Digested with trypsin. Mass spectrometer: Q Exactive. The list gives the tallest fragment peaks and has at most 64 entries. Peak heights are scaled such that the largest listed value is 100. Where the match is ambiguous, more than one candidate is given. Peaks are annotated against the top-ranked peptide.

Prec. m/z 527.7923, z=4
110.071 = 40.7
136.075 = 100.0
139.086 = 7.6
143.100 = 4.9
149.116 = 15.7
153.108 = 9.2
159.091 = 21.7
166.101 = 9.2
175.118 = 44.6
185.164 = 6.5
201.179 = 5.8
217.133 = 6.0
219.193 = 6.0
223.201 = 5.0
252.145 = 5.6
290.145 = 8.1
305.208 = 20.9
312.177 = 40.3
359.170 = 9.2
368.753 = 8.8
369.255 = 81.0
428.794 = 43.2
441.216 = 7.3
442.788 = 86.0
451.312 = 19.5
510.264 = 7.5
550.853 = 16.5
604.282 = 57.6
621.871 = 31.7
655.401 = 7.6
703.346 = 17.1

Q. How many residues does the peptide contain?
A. 11 residues long.

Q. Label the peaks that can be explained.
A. 175.118 (y1 +R), 312.177 (y2 +H), 441.216 (y3 +E), 604.282 (y4 +Y), 703.346 (y5 +V), 369.255 (b1²⁺ +[+304.2054]-K[+304.2054]), 442.788 (b2²⁺ +F), 621.871 (b5²⁺ +PFN), 359.170 (PFN internal), 110.071 (imm H), 136.075 (imm Y), 305.208 (whole tag)

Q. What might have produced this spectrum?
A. [+304.2054]-K[+304.2054]FPFNYVYEHR (very high)

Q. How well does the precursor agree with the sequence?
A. That is an error of -3.0 ppm, since the calculated m/z is 527.7939.